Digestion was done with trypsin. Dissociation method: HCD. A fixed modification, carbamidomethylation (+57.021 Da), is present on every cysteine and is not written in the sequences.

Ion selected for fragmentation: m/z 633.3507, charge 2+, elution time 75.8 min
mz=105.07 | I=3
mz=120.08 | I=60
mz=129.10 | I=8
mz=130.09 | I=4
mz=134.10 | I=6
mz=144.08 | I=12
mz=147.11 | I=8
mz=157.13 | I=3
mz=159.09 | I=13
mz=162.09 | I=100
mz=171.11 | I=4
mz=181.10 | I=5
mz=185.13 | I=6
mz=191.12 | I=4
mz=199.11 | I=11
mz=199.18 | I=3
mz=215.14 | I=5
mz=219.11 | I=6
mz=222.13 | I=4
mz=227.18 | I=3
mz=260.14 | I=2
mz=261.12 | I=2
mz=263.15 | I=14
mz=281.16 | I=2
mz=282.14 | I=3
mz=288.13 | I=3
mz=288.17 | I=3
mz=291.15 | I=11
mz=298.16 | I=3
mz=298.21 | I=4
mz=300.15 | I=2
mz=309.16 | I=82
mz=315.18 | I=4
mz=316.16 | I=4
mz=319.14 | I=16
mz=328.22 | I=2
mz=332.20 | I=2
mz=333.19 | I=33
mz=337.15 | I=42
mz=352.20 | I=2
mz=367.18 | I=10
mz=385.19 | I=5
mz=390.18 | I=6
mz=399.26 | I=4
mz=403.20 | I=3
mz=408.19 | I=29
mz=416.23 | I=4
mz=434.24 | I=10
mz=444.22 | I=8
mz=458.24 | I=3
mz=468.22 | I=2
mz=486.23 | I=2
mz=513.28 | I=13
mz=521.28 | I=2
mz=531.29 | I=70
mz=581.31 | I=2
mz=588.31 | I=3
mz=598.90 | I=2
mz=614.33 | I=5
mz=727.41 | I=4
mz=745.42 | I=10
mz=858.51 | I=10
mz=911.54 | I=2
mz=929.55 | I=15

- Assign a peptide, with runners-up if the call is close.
  [Acetyl]-FFALLTPTWK
P(correct): 99%

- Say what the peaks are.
  120.08	Imm-F
129.10	y1-H2O
130.09	y1-NH3
147.11	y1
157.13	int(AL-CO)
159.09	Imm-W
162.09	a1
171.11	int(TP-CO)
181.10	int(TP-H2O)
185.13	int(AL)
191.12	int(FA-CO)
199.11	int(TP)
199.18	int(LL-CO)
215.14	int(LT)
219.11	int(FA)
227.18	int(LL)
260.14	int(TW-CO)
282.14	int(TPT-H2O)
288.13	int(TW)
298.21	int(ALL)
300.15	int(TPT)
309.16	a2
315.18	y2-H2O
316.16	y2-NH3
319.14	b2-H2O
328.22	int(LLT)
332.20	int(FAL)
333.19	y2
337.15	b2
367.18	int(PTW-H2O)
385.19	int(PTW)
390.18	b3-H2O
399.26	int(ALLT)
408.19	b3
416.23	y3-H2O
434.24	y3
486.23	int(TPTW)
513.28	y4-H2O
521.28	b4
531.29	y4
614.33	y5-H2O
727.41	y6-H2O
745.42	y6
858.51	y7
911.54	y8-H2O
929.55	y8

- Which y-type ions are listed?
  y1, y2, y3, y4, y6, y7 and y8.

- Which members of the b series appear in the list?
  b2, b3 and b4.